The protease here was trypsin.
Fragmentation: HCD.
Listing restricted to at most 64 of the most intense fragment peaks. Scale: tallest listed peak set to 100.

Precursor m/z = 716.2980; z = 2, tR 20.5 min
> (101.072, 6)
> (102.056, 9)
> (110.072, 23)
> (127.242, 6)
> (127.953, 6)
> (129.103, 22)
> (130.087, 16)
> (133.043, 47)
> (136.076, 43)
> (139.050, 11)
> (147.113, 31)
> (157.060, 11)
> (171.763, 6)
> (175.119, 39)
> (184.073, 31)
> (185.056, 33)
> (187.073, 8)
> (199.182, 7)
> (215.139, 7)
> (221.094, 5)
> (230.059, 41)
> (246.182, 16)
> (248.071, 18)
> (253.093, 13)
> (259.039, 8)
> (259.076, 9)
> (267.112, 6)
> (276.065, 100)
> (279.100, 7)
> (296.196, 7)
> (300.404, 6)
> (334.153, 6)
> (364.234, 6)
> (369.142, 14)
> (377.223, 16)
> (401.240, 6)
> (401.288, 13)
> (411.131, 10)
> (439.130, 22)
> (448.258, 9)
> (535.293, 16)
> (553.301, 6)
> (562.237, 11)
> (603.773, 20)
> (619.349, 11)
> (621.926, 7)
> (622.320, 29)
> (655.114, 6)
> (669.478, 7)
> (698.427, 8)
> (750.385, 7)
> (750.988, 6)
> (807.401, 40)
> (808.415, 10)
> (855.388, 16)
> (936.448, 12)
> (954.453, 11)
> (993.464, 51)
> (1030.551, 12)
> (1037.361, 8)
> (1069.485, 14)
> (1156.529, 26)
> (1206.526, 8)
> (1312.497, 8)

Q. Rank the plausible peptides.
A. C(cam)DYGEGQSSAMVK
Match probability: 99%

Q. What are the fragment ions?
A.
276.065 b2
993.464 y10
133.043 a1
136.076 imm. Y
807.401 y8
147.113 y1
622.320 y6
1156.529 y11
129.103 y1-H2O
439.130 b3
248.071 a2
535.293 y5
246.182 y2
377.223 y3
130.087 y1-NH3
936.448 y9
411.131 a3
102.056 imm. E
448.258 y4
187.073 internal GE
1037.361 b10-H2O
750.385 y7
279.100 internal DY
101.072 imm. Q
221.094 internal YG

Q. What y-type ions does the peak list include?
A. y1, y2, y3, y4, y5, y6, y7, y8, y9, y10 and y11.

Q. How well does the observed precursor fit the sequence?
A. The computed m/z is 716.2976; the error is therefore +0.6 ppm.

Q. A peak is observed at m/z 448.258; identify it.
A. Peak m/z 448.258 -> y4: the last 4 residues (AMVK), charge 1+.